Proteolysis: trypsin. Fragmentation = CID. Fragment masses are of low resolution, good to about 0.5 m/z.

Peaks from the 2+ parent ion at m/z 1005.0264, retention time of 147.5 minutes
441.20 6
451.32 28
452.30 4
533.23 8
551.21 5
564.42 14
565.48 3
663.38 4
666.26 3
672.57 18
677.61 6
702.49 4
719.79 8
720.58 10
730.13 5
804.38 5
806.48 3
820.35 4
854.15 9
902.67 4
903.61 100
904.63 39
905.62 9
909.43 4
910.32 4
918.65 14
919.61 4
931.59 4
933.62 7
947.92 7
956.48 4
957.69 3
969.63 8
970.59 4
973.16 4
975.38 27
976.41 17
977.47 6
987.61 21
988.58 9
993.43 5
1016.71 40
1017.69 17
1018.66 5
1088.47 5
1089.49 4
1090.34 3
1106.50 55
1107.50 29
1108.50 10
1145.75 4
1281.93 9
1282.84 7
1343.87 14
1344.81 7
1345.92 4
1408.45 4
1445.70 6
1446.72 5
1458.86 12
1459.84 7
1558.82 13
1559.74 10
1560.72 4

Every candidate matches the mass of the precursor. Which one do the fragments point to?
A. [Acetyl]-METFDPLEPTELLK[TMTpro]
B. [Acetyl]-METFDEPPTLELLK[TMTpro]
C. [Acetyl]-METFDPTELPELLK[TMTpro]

Candidate C.

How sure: 99%
Peak annotations: 451.32 = y1, 452.30 = y1+i, 533.23 = b4-H2O, 551.21 = b4, 564.42 = y2, 565.48 = y2+i, 666.26 = b5, 672.57 = y9²⁺, 677.61 = y3, 730.13 = y10²⁺, 806.48 = y4, 854.15 = y12²⁺, 903.61 = y5, 904.63 = y5+i, 918.65 = y13²⁺, 975.38 = b8-H2O, 976.41 = b8-H2O+i, 993.43 = b8, 1016.71 = y6, 1017.69 = y6+i, 1088.47 = b9-H2O, 1106.50 = b9, 1107.50 = b9+i, 1145.75 = y7, 1343.87 = y9, 1344.81 = y9+i, 1445.70 = b12, 1446.72 = b12+i, 1458.86 = y10, 1459.84 = y10+i, 1558.82 = b13, 1559.74 = b13+i